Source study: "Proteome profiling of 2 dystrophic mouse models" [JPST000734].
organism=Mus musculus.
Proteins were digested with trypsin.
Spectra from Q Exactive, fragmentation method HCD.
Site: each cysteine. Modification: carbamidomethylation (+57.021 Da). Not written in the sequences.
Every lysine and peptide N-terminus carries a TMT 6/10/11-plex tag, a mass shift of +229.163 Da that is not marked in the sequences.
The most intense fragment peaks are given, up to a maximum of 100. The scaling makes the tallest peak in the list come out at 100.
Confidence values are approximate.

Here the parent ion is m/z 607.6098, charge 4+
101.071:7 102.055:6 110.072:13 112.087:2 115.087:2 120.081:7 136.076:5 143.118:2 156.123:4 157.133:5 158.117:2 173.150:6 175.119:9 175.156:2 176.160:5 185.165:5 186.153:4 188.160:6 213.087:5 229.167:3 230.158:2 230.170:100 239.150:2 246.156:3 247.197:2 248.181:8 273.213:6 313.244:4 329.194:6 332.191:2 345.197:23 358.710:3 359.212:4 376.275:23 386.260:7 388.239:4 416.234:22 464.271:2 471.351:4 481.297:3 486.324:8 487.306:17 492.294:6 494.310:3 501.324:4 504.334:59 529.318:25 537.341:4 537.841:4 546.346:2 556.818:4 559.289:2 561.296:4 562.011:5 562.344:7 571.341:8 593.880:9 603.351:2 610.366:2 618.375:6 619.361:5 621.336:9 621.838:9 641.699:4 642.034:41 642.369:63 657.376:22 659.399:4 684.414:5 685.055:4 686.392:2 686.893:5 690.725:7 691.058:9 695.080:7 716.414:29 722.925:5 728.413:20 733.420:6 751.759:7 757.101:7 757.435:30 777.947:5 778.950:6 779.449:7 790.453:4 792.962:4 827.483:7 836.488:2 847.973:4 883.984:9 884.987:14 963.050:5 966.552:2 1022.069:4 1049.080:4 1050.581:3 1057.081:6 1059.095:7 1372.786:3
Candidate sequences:
1) DALQAVREELKPDQK - 0.99
Molecular formula: C98[13C]12H186N25[15N]3O32
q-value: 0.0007
Protein match: Signal recognition particle subunit SRP68 (Srp68, Q8BMA6)
Position in protein: 345-359
Species: Mus musculus
Neutral mass: 2426.410 Da
Matched peaks:
376.275,y1
504.334,y2
619.361,y3
716.414,y4
358.710,y4++
537.341,y5++
593.880,y6++
722.925,y8++
695.080,y14+++
345.197,b1
416.234,b2
529.318,b3
657.376,b4
728.413,b5
827.483,b6
492.294,b7++
556.818,b8++
621.336,b9++
571.341,b11+++
642.034,b13+++
486.324,y2-H2O
487.306,y2-NH3
966.552,b7-NH3
388.239,a2
501.324,a3
603.351,precursor-NH3++++
101.071,Q immonium
102.055,E immonium
112.087,R-NH3 immonium
230.170,whole tag
537.841,y5++ 13C
621.838,b9++ 13C
642.369,b13+++ 13C